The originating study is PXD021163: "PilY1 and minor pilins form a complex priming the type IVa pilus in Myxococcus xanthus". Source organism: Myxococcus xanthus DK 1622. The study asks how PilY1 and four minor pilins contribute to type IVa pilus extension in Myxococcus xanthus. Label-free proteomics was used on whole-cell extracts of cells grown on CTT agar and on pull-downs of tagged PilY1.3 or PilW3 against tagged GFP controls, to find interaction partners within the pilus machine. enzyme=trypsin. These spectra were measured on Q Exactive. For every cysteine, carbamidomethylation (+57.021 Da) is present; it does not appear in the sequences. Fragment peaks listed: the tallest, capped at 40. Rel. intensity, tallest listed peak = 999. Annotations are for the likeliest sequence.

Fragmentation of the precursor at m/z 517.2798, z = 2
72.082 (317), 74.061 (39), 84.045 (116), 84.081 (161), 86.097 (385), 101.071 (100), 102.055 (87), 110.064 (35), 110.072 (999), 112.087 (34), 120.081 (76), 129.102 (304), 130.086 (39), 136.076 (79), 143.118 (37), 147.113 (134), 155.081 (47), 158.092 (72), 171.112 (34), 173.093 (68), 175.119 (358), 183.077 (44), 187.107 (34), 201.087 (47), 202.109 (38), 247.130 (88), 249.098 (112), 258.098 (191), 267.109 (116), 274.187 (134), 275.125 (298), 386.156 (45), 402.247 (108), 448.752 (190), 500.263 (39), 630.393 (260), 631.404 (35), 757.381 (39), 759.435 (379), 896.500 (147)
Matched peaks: immonium T at 74.06 | immonium E-H2O at 84.05 | immonium L/I at 86.10 | immonium E at 102.06 | immonium H at 110.07 | immonium R-NH3 at 112.09 | y1-NH3 at 158.09 | y1 at 175.12 | a2 at 247.13 | int HE-H2O at 249.10 | int HE at 267.11 | b2 at 275.13 | b3-H2O at 386.16 | y8 2+ at 448.75 | y6 at 630.39 | y7 at 759.44 | y8 at 896.50
Sequence: HHEGALTLR [near certain, 98%]
Calculated mass: 1032.5465 Da; Precursor error: -1.4 ppm; Bonds covered: 4 of 8; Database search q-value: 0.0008; Protein match: histidine kinase (MXAN_6029, Q1CZK9); Position in protein: 332-340; Order taken from the database: G4-L8